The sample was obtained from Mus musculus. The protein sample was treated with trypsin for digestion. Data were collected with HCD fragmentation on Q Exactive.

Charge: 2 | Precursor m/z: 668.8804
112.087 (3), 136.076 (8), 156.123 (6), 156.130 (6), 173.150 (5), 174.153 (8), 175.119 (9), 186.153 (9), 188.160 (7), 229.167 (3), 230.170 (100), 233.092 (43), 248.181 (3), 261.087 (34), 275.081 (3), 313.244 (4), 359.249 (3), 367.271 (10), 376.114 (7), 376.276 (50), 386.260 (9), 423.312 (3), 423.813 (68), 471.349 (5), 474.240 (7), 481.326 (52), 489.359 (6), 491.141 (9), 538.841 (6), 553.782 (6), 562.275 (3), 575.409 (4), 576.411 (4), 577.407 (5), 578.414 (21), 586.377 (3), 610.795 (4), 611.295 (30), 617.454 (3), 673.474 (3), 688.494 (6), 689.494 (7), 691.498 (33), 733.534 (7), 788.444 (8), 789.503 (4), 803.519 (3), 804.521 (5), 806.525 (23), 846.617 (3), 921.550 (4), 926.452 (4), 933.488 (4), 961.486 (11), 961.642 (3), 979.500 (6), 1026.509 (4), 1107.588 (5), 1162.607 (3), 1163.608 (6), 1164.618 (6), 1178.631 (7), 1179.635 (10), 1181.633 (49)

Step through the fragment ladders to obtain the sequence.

In neutral form, the 2+ precursor at m/z 668.8804 has a mass of 1335.746 Da.

y series, read from the C-terminus, beginning at water plus a proton (19.018):
y1 376.276: +357.258 = K(+229.16)
y2 733.534: +357.258 = K(+229.16)
y3 846.617: +113.083 = L/I
y4 961.642: +115.025 = D
Interval from the last y ion to the full peptide (MH+): 375.11 = a gap, left open

b ions, from the N-terminus, starting at a proton (1.007):
b2 261.087: +260.080 = a gap consistent with E + M
b3 376.114: +115.027 = D
b4 491.141: +115.027 = D
b6 961.486: +470.345 = a gap consistent with K(+229.16) + L/I
Step from the final b ion to the whole peptide (MH+ - H2O): 357.26 = K(+229.16)

Result: [260.080]DDLK[TMT6plex]K[TMT6plex], incomplete where a mass is shown. Each L may be isoleucine.

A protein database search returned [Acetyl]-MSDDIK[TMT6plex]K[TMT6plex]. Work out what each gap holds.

260.080 = [Acetyl]-MS (calculated 260.083)
The peptide's calculated mass is 1335.747 Da.

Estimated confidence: confident, 98%
Explained peaks:
230.170: tag ion
233.092: a2
261.087: b2
359.249: y1-NH3
376.114: b3
376.276: y1
481.326: y4++
491.141: b4
538.841: y5++
586.377: internal DIK[TMT6plex]
733.534: y2
846.617: y3
933.488: a6
961.486: b6
961.642: y4